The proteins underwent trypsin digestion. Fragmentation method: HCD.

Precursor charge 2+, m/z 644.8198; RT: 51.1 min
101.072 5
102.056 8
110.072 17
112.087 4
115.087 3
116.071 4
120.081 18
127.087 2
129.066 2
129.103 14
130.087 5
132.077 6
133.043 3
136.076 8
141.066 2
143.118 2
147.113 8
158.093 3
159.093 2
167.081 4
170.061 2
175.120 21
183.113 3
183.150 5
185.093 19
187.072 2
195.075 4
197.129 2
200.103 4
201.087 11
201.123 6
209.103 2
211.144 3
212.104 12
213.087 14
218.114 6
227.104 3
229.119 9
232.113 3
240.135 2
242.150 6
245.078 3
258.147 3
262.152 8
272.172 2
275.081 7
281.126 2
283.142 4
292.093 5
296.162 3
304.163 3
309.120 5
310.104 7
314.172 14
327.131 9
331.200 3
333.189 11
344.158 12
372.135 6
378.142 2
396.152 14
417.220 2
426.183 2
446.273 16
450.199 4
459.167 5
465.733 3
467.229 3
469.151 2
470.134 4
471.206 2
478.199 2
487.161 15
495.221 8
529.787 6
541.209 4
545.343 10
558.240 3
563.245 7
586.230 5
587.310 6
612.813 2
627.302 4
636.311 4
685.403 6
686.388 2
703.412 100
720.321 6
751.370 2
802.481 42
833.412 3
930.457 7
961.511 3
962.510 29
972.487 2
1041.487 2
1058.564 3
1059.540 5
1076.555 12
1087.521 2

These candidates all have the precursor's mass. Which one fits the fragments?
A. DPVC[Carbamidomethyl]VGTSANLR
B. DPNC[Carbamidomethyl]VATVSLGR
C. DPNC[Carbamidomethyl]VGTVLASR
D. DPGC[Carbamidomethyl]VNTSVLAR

Choice C, DPNC[Carbamidomethyl]VGTVLASR.

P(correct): 99%
Peak identities: 112.087 [imm(R-NH3)] | 133.043 [imm(C(cam))] | 158.093 [y1-NH3] | 175.120 [y1] | 183.113 [int(TV-H2O)] | 185.093 [a2] | 195.075 [b2-H2O] | 201.123 [int(TV)] | 212.104 [int(PN)] | 213.087 [b2] | 240.135 [int(VGT-H2O)] | 258.147 [int(VGT)] | 262.152 [y2] | 275.081 [int(NC[Carbamidomethyl])] | 309.120 [b3-H2O] | 310.104 [b3-NH3] | 327.131 [b3] | 333.189 [y3] | 372.135 [int(PNC[Carbamidomethyl])] | 446.273 [y4] | 459.167 [a4] | 469.151 [b4-H2O] | 470.134 [b4-NH3] | 471.206 [int(PNC[Carbamidomethyl]V)] | 487.161 [b4] | 545.343 [y5] | 586.230 [b5] | 587.310 [y11++] | 636.311 [precursor-NH3++] | 685.403 [y7-H2O] | 686.388 [y7-NH3] | 703.412 [y7] | 802.481 [y8] | 962.510 [y9] | 1076.555 [y10]